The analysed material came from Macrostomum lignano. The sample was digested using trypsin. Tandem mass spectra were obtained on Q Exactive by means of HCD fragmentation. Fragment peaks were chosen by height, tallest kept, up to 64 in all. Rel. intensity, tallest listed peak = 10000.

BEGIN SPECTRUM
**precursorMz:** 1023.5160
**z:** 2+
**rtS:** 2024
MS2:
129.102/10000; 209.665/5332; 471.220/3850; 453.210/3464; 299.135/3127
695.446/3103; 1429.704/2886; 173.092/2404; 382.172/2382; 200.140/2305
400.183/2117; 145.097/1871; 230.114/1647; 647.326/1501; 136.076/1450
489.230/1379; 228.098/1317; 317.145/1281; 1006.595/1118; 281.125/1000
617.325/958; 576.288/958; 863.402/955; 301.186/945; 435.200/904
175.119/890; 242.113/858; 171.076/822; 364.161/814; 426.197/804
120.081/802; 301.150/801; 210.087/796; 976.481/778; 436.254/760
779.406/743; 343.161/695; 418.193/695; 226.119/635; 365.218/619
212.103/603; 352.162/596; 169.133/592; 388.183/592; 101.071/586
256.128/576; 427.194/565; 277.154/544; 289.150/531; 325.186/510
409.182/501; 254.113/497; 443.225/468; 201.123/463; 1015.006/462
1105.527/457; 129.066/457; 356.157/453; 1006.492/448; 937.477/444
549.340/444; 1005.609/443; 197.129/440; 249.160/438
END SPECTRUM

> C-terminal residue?
Threonine (T)

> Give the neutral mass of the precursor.
In daltons, 2045.017, from (m/z − 1.00728) × 2.

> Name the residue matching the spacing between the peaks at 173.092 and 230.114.
Measured gap 57.022 versus residue mass 57.021: a match to glycine (G).

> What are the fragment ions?
* 471.22 = b6-H2O
* 299.14 = b4-H2O
* 1429.70 = y13
* 173.09 = b2
* 400.18 = b5-H2O
* 145.10 = a2
* 230.11 = b3
* 647.33 = y6
* 489.23 = b6
* 317.15 = b4
* 617.33 = b7
* 576.29 = y5
* 863.40 = y8
* 301.19 = int TAK
* 976.48 = y9
* 779.41 = y14(2+)
* 418.19 = b5
* 212.10 = b3-H2O
* 101.07 = immonium Q
* 289.15 = a4
* 325.19 = int PVQ
* 1015.01 = precursor-NH3(2+)
* 1105.53 = y10
* 937.48 = y18(2+)

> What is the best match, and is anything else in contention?
  TAGSTAKPVQEISEAGGRWT [99%]